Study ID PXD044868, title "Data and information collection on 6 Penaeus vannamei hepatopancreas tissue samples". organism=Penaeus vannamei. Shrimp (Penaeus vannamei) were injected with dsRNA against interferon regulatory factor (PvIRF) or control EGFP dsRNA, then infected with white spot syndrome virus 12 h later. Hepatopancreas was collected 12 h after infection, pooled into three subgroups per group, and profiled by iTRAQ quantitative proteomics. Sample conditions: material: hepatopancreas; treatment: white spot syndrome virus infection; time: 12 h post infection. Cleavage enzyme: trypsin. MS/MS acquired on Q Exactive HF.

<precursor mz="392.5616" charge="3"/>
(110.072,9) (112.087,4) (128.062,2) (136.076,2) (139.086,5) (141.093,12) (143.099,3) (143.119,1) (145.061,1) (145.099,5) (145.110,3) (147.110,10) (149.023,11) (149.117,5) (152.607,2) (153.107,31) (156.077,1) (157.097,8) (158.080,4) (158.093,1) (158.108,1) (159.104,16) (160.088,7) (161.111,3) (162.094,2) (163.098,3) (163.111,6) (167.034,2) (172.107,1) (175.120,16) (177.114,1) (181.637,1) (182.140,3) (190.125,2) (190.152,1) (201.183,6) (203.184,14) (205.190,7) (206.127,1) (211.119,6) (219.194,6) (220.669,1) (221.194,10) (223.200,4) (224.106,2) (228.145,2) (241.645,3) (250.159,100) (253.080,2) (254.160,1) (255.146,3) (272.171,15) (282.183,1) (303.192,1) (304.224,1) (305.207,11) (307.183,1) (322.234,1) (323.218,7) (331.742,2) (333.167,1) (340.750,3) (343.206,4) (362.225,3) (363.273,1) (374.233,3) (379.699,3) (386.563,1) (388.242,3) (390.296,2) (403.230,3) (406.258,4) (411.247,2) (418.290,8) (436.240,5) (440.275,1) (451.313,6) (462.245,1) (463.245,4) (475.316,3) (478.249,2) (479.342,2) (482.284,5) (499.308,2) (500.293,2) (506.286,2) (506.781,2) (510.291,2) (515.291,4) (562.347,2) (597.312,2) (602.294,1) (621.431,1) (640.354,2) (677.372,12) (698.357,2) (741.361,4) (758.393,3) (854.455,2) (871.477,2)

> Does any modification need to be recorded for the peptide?
Yes. On the peptide: an iTRAQ 8-plex tag on the N-terminus.

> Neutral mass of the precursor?
The neutral mass is 1174.663 Da, from (m/z − 1.00728) × 3.

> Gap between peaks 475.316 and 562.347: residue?
Between the peaks lies a gap of 87.031, matching serine (S), for which the residue mass is 87.032.

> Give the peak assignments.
[(175.120, "y1 +R"), (272.171, "y2 +P"), (499.308, "y4 +AR"), (250.159, "y4++"), (758.393, "y7 +GSD"), (379.699, "y7++"), (418.290, "b1 +[iTRAQ8plex]-I"), (475.316, "b2 +G"), (562.347, "b3 +S"), (677.372, "b4 +D"), (158.093, "y1-NH3"), (254.160, "y2-H2O"), (255.146, "y2-NH3"), (411.247, "y3-NH3"), (206.127, "y3-NH3++"), (482.284, "y4-NH3"), (241.645, "y4-NH3++"), (597.312, "y5-NH3"), (741.361, "y7-NH3"), (390.296, "a1"), (386.563, "prec-H2O+++"), (112.087, "immonium R-NH3")]

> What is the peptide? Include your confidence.
[iTRAQ8plex]-IGSDARPR
Match confidence: 0.98
Lower-ranked matches: n/a